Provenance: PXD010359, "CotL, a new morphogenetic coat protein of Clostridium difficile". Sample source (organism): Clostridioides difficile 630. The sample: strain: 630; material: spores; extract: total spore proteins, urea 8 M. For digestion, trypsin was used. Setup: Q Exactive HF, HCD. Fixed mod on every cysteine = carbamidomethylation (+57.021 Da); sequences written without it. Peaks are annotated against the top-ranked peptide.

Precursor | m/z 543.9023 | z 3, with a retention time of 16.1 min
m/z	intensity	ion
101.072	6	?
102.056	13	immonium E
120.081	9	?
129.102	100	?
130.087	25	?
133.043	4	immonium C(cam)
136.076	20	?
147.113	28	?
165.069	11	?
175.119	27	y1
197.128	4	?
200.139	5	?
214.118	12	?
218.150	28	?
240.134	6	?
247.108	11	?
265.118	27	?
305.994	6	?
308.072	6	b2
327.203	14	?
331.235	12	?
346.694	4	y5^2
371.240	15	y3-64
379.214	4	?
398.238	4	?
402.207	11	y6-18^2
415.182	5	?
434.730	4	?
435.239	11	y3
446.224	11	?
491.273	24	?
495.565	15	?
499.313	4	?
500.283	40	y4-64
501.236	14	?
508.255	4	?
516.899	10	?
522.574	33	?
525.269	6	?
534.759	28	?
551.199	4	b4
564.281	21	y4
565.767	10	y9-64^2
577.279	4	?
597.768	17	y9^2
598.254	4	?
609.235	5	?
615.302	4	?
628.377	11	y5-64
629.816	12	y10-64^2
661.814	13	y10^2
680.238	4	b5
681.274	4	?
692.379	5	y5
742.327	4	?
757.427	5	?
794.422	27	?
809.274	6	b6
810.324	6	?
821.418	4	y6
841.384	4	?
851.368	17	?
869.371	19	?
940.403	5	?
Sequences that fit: {"M(ox)CKDEEEKELM(ox)R": "high"}
Modified residues: oxidation on M1 and oxidation on M11
Elemental formula: C63H108N18O26S3
Theoretical neutral mass: 1628.6844 Da
Precursor error: +0.4 ppm
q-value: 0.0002
Protein: Peptidase, M24 family (CD630_26130, Q182U6)